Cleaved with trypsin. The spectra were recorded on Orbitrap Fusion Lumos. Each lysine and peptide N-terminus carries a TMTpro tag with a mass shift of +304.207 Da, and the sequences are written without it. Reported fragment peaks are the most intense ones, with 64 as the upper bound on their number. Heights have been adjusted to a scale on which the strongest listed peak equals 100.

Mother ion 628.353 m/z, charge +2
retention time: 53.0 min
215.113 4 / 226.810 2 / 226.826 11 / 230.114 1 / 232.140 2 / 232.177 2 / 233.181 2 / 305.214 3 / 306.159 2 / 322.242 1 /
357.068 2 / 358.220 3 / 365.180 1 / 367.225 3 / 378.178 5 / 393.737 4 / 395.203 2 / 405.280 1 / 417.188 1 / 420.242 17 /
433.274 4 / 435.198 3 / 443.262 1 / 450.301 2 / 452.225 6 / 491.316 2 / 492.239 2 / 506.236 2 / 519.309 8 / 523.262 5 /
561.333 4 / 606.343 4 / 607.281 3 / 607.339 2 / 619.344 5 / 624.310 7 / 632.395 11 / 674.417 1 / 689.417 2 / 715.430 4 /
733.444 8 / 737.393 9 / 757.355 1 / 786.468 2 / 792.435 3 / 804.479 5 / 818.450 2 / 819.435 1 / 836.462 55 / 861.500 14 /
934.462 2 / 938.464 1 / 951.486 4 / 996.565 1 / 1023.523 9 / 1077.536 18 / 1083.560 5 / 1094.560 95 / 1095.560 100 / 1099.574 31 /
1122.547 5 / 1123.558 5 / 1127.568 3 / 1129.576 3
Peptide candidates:
1. DVLTAGYGR (confidence 99%)
Mods: only the fixed ones | Molecular formula: C49[13C]7H91N13[15N]2O17 | Calculated monoisotopic mass: 1254.6893 Da | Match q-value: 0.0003 | Precursor neutral mass: 1254.691 Da | Residues the ladder does not order: G8-R9
Peak annotations:
215.113	y2-NH3
230.114	int(TAG)
232.140	y2
305.214	whole tag
378.178	y3-NH3
395.203	y3
420.242	b1
435.198	y4-NH3
452.225	y4
491.316	a2
506.236	y5-NH3
519.309	b2
523.262	y5
607.281	y6-NH3
619.344	prec-H2O^2
624.310	y6
632.395	b3
715.430	b4-H2O
733.444	b4
737.393	y7
786.468	b5-H2O
804.479	b5
818.450	y8-H2O
819.435	y8-NH3
836.462	y8
861.500	b6